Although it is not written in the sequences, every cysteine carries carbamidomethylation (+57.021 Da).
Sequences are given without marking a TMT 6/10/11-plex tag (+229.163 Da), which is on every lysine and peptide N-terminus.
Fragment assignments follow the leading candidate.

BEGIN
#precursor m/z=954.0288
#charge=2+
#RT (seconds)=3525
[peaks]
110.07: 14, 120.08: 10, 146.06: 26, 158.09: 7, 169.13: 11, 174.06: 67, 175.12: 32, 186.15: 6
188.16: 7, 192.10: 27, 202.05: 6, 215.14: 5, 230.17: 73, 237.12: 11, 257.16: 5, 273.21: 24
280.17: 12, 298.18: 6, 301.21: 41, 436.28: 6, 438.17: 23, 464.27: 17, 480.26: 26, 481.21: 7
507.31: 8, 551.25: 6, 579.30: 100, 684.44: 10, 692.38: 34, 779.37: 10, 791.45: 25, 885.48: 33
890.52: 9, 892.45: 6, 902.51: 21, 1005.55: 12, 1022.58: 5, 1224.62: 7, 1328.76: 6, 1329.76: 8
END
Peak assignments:
158.09,y1-NH3
175.12,y1
215.14,internal-TL
230.17,tag ion
257.16,y2-NH3
273.21,a1
280.17,internal-PVT-H2O
298.18,internal-PVT
301.21,b1
436.28,a2
464.27,b2
579.30,b3
684.44,y6
692.38,b4
791.45,b5
885.48,y7-NH3
890.52,b6
902.51,y7
1005.55,b7
1328.76,y11
1329.76,y11 isotope
Peptide candidates: {"AYDLVVDW[Dioxidation]PVTLVR": "very likely"}
Chemical formula: C86[13C]4H140N19[15N]O25; Error: +1.4 ppm; Bond coverage: 9 of 13; Protein: NADH dehydrogenase [ubiquinone] 1 beta subcomplex subunit 10 (Ndufb10, Q9DCS9); Residues: 36-49; Precursor neutral mass: 1906.043 Da

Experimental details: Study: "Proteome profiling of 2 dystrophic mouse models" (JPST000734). Sample origin: Mus musculus. Experimental condition: strain: C57BL/6 background; material: tibialis anterior muscle; health: mixed: healthy and Duchenne muscular dystrophy models; time: 80 weeks of age; multiplexed genotypes: wild type, mdx, mdx52 (3 mice each); fraction: IEF fraction 30. Protein cleavage by trypsin. Fragmentation by HCD; spectra measured on Q Exactive.